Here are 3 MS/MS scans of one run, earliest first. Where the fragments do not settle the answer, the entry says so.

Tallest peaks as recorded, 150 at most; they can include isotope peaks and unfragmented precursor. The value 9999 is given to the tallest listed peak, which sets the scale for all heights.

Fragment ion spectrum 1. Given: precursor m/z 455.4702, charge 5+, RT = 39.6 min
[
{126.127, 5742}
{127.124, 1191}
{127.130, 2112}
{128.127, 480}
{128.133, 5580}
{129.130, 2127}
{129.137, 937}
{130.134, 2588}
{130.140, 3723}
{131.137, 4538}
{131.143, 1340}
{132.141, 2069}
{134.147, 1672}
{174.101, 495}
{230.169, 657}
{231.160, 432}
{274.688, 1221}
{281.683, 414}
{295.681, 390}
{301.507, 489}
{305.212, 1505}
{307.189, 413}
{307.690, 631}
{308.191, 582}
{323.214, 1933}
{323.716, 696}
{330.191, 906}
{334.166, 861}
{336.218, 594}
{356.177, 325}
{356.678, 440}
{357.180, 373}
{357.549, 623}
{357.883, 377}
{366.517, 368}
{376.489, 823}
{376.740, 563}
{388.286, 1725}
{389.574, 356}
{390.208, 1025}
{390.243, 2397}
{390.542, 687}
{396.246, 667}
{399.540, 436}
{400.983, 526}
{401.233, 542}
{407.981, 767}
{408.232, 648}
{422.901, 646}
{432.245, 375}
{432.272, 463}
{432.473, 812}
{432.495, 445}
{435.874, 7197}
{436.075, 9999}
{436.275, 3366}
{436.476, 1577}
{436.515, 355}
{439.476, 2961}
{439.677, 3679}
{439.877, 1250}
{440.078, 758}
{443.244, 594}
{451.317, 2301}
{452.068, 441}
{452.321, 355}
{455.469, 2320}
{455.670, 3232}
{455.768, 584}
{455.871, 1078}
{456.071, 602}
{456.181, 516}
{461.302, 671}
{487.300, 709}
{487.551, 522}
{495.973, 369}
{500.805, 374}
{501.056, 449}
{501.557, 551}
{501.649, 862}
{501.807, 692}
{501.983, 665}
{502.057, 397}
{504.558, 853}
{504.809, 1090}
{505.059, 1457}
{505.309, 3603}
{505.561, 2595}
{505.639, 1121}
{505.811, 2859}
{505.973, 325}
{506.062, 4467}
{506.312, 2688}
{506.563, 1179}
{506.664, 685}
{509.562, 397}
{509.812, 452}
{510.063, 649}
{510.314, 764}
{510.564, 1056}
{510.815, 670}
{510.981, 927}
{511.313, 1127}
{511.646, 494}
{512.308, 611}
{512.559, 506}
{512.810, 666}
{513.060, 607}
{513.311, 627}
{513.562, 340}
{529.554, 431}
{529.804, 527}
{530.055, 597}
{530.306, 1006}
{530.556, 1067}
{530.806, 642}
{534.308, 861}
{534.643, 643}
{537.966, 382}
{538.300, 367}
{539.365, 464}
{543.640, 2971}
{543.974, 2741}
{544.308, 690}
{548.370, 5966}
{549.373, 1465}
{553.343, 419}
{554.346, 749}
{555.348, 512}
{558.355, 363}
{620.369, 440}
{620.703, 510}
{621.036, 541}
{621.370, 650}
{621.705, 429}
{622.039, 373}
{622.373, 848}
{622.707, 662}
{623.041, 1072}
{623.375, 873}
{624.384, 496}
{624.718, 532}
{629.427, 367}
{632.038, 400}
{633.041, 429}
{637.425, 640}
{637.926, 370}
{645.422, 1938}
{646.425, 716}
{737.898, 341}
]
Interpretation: [TMTpro]-RES[Phospho]SRPVK[TMTpro]PPK[TMTpro] (likely) or [TMTpro]-RESS[Phospho]RPVK[TMTpro]PPK[TMTpro] (long shot)
Localization is not certain.
Fragment assignments (first sequence): tag reporter = 126.127, tag reporter = 127.124, tag reporter = 127.130, tag reporter = 128.127, tag reporter = 128.133, tag reporter = 129.130, tag reporter = 129.137, tag reporter = 130.134, tag reporter = 130.140, tag reporter = 131.137, tag reporter = 131.143, tag reporter = 132.141, tag reporter = 134.147, b1(2+) = 231.160, y2(2+) = 274.688, b2(2+) = 295.681, intact tag = 305.212, y3(2+) = 323.214, y3(2+) M+1 = 323.716, b3-H3PO4(2+) = 330.191, b5(3+) = 334.166, b6(3+) = 366.517, b7(3+) = 399.540, precursor-H3PO4(5+) = 435.874, precursor-H3PO4(5+) M+1 = 436.075, precursor-H3PO4(5+) M+2 = 436.275, precursor-H3PO4(5+) M+3 = 436.476, y1 = 451.317, precursor-NH3(5+) = 452.068, y1 M+1 = 452.321, precursor(5+) = 455.469, precursor(5+) M+1 = 455.670, precursor(5+) M+2 = 455.871, precursor(5+) M+3 = 456.071, y4(2+) = 539.365, b8(3+) = 543.640, b8(3+) M+1 = 543.974, b8(3+) M+2 = 544.308, y2 = 548.370, y2 M+1 = 549.373, internal-PVK[TMTpro] = 629.427, y6(2+) = 637.425, y6(2+) M+1 = 637.926, y3 = 645.422, y3 M+1 = 646.425

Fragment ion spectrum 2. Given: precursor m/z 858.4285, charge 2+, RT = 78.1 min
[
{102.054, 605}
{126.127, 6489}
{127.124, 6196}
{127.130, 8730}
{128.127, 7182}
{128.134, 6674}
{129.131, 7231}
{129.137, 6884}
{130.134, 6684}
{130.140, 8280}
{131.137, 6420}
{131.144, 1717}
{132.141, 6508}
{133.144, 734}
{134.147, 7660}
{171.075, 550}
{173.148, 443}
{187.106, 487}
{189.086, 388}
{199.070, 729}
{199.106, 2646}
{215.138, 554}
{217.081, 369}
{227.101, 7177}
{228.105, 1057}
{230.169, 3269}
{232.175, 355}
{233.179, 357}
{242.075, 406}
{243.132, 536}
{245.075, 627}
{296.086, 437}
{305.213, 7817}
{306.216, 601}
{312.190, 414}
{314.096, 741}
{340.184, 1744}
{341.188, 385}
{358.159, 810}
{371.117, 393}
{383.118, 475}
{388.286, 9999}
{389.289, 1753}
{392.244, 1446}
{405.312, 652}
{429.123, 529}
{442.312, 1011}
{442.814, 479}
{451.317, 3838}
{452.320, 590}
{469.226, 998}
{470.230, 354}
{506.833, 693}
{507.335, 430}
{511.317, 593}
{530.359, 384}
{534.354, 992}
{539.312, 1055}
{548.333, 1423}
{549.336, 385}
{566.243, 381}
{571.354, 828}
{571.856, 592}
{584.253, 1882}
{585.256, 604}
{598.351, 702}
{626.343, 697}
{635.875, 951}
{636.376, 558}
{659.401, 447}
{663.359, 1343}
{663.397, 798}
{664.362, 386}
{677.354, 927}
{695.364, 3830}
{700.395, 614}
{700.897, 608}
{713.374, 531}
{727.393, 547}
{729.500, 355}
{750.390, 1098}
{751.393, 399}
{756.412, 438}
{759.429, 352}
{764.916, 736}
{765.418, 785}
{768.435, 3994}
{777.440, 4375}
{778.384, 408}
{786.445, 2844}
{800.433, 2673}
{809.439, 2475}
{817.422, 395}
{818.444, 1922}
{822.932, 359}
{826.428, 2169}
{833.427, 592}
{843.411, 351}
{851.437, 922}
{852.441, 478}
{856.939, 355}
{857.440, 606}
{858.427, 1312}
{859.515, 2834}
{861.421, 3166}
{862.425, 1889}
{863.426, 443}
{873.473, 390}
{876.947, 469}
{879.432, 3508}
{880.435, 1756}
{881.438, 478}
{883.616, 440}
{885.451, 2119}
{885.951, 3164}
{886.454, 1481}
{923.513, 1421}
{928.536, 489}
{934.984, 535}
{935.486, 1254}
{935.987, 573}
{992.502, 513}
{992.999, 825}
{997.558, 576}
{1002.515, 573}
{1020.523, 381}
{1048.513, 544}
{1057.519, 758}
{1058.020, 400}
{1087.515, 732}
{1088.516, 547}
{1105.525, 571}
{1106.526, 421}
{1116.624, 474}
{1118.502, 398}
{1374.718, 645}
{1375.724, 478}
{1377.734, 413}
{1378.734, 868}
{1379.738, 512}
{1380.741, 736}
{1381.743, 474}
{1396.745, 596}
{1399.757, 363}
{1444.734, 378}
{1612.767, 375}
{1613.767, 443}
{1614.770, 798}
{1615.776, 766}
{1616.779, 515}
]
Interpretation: [TMTpro]-SFSS[Phospho]PVEM[Oxidation]K[TMTpro] (very likely)
Calculated monoisotopic mass: 1714.8498 Da
Error: -4.3 ppm
Backbone bonds with an ion: 7 of 8
Residues whose order the peaks leave open: P5-V6
Fragment assignments: imm(E) = 102.054, tag reporter = 126.127, tag reporter = 127.124, tag reporter = 127.130, tag reporter = 128.127, tag reporter = 128.134, tag reporter = 129.131, tag reporter = 129.137, tag reporter = 130.134, tag reporter = 130.140, tag reporter = 131.137, tag reporter = 131.144, tag reporter = 132.141, tag reporter = 133.144, tag reporter = 134.147, intact tag = 305.213, intact tag M+1 = 306.216, b1 = 392.244, y1 = 451.317, y1 M+1 = 452.320, a2 = 511.317, y2-CH4SO = 534.354, b2 = 539.312, y2 = 598.351, b3 = 626.343, y3-CH4SO = 663.397, b4-H3PO4 = 695.364, y3 = 727.393, precursor-H3PO4(2+) = 809.439, precursor-CH4SO(2+) = 826.428, precursor(2+) = 858.427, y5-CH4SO = 859.515, y5 = 923.513, b7-H3PO4 = 1020.523, b7 = 1118.502

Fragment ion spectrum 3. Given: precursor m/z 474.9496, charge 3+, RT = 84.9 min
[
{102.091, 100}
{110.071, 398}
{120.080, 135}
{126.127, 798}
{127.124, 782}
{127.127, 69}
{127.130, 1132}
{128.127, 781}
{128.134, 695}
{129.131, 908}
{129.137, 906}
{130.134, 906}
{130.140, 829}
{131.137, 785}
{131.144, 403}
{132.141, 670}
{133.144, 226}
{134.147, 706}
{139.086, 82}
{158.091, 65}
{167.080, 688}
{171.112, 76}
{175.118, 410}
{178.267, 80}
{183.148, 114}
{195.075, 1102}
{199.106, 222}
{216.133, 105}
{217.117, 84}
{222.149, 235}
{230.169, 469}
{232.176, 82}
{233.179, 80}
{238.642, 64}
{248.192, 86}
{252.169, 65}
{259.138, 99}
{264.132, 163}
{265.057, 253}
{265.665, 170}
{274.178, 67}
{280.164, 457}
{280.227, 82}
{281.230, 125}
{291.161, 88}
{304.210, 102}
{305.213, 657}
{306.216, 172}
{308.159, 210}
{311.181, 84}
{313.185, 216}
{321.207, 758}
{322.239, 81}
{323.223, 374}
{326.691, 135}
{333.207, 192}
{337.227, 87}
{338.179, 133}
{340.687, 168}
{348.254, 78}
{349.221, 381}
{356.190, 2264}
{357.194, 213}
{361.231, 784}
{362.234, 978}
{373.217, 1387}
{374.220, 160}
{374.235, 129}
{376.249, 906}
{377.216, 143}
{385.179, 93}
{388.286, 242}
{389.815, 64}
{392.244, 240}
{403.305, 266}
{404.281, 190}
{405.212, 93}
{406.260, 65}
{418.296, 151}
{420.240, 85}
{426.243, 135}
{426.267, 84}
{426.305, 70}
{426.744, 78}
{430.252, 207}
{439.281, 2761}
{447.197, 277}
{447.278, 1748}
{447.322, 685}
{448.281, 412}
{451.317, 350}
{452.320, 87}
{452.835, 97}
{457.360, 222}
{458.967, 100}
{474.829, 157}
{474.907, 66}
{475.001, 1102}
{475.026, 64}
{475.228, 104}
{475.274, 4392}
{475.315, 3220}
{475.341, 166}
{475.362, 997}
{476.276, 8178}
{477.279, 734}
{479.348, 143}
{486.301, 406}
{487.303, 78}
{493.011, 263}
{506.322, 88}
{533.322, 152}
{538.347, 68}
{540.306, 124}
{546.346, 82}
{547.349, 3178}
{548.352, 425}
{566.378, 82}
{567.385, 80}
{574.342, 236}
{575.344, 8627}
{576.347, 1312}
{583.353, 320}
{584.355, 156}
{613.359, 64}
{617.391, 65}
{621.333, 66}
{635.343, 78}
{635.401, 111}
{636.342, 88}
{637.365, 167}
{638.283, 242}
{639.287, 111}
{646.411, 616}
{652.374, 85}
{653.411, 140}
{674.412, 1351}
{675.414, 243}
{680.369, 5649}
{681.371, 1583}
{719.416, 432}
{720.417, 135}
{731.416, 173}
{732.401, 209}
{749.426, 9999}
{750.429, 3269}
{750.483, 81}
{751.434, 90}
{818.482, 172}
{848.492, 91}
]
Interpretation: [TMTpro]-GNVVPS[Dehydrated]PLPTR (very likely)
Calculated monoisotopic mass: 1421.8315 Da
Error: -3.2 ppm
Backbone bonds with an ion: 8 of 10
Residues whose order the peaks leave open: N2-V3, P9-T10
Fragment assignments: tag reporter = 126.127, tag reporter = 127.124, tag reporter = 127.127, tag reporter = 127.130, tag reporter = 128.127, tag reporter = 128.134, tag reporter = 129.131, tag reporter = 129.137, tag reporter = 130.134, tag reporter = 130.140, tag reporter = 131.137, tag reporter = 131.144, tag reporter = 132.141, tag reporter = 133.144, tag reporter = 134.147, internal-PS[Dehydrated]-CO = 139.086, y1-NH3 = 158.091, internal-PS[Dehydrated] = 167.080, internal-PT-CO = 171.112, y1 = 175.118, internal-PT = 199.106, y2-NH3 = 259.138, internal-PS[Dehydrated]P = 264.132, internal-S[Dehydrated]PL = 280.164, intact tag = 305.213, intact tag M+1 = 306.216, internal-NVV = 313.185, y6(2+) = 326.691, y3-NH3 = 356.190, y3-NH3 M+1 = 357.194, b1 = 362.234, y3 = 373.217, y3 M+1 = 374.220, internal-PS[Dehydrated]PL = 377.216, y4 = 486.301, y4 M+1 = 487.303, a3 = 547.349, a3 M+1 = 548.352, b3 = 575.344, b3 M+1 = 576.347, y5 = 583.353, y5 M+1 = 584.355, y6-NH3 = 635.343, y6 = 652.374, b4 = 674.412, b4 M+1 = 675.414, y7-H2O = 731.416, y7-NH3 = 732.401, y7 = 749.426, y7 M+1 = 750.429, y7 M+2 = 751.434, y8 = 848.492

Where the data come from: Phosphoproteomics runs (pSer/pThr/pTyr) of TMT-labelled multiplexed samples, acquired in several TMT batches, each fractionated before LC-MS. Conditions of this sample: fraction: 7. Proteolytic enzyme: trypsin. Peptides were fragmented with HCD.